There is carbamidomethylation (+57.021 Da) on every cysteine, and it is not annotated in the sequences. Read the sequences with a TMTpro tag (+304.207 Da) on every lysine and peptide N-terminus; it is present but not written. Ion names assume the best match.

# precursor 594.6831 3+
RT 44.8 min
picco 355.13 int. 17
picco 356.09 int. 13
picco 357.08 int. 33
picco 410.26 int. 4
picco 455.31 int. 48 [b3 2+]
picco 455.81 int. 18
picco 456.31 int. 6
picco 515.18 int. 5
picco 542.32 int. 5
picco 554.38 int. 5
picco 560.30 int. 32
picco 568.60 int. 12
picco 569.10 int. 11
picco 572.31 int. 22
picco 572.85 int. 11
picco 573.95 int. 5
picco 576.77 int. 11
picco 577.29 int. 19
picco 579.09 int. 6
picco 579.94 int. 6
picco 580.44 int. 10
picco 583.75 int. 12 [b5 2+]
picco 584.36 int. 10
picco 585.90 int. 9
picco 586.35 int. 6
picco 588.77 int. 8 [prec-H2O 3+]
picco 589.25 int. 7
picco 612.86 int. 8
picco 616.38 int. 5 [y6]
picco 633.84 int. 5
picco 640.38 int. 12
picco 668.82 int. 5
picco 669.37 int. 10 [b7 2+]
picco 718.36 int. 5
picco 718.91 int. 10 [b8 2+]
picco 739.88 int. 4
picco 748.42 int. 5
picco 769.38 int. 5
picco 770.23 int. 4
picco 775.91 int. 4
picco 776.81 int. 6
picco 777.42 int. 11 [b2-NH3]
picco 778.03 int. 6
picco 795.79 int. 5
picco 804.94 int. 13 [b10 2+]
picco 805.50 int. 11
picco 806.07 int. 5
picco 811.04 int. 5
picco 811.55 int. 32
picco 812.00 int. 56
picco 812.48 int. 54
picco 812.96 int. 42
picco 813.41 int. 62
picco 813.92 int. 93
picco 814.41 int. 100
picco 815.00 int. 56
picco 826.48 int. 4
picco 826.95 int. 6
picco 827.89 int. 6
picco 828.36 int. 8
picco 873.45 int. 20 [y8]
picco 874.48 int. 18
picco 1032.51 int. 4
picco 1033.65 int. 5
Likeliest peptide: GKDQEVAVTAR
Match probability: 0.90
Modifications: only the fixed ones
Calculated mass: 1781.0292 Da
Explained intensity: 13%
Bonds covered: 5 of 10
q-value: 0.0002
Protein match: Zinc carboxypeptidase (KY5_1872c, A0A291Q522)
Organism: Streptomyces formicae
Precursor neutral mass: 1781.027 Da
Residues the ladder does not order: G1-D3, Q4-E5, V6-A7, T9-A10

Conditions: Derived from Streptomyces formicae. Digest: trypsin. Fragmentation: CID; instrument: Orbitrap Eclipse. Expect fragment mass errors of up to 0.5 m/z.